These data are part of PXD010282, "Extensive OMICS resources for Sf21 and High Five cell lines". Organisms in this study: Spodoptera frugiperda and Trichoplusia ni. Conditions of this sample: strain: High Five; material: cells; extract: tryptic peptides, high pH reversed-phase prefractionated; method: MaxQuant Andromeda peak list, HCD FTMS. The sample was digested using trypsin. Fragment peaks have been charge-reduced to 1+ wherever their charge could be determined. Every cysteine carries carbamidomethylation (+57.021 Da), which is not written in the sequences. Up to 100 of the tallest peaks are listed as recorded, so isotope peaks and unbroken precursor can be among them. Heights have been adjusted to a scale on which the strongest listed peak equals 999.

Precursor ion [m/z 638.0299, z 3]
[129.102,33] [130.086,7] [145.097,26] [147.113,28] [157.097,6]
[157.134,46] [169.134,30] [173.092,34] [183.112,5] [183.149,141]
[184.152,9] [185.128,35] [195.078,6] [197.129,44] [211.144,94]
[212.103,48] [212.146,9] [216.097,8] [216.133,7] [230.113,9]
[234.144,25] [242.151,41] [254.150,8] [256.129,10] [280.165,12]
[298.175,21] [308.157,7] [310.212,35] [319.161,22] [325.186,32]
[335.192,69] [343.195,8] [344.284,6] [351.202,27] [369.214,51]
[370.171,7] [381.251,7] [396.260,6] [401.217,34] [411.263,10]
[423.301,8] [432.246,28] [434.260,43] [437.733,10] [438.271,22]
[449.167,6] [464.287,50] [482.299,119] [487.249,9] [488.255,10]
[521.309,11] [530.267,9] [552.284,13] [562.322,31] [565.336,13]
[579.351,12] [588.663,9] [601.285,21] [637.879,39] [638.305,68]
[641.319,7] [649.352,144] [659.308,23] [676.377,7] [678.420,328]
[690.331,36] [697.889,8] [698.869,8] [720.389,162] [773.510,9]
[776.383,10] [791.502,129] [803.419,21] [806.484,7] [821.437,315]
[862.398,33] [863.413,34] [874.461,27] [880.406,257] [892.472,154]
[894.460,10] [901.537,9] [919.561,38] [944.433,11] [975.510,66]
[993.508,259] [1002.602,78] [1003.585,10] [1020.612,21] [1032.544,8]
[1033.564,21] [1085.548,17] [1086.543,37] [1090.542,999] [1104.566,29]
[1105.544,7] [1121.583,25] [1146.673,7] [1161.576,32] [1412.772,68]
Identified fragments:
y1 +K 147.113
y2 +S 234.144
y3 +T 335.192
y4 +V 434.260
y5 +Q 562.322
y6 +S 649.352
y7 +A 720.389
y8 +T 821.437
y9 +A 892.472
y10 +T 993.508
y11 +Q 1121.583
b2 +LP 211.144
b3 +V 310.212
b4 +T 411.263
b5 +A 482.299
b6 +P 579.351
b7 +V 678.420
b8 +L 791.502
b9 +Q 919.561
b10 +T 1020.612
y1-H2O 129.102
y1-NH3 130.086
y2-H2O 216.133
y8-H2O 803.419
y9-H2O 874.461
y9-H2O++ 437.733
y10-H2O 975.510
y10-H2O++ 488.255
y11-NH3 1104.566
y11-H2O++ 552.284
y14-H2O 1412.772
b5-H2O 464.287
b10-H2O 1002.602
b10-NH3 1003.585
a2 183.149
internal TA-CO 145.097
internal PV-CO 169.134
internal TA 173.092
internal PV 197.129
internal QT-H2O 212.103
internal SQ 216.097
internal QT 230.113
internal LQ 242.151
internal PVT-H2O 280.165
internal PVT 298.175
internal LQT-H2O 325.186
internal LQT 343.195
internal PVTA 369.214
internal APVL 381.251
internal PVLQ 438.271
internal PVTAPV 565.336
a2 iso1 184.152
b2 iso1 212.146
Plausible peptides:
* LPVTAPVLQTATASQVTSK 99%
Modified residues: none
Molecular formula: C84H146N22O28
Share of listed intensity explained: 60%
Bond coverage: 17 of 18
From protein: ATP-binding cassette sub-family F member 3 (LOC113504503, A0A7E5WR56)
Protein positions: 142-160
Neutral mass: 1911.068 Da
Stretches of unproven order: L1-P2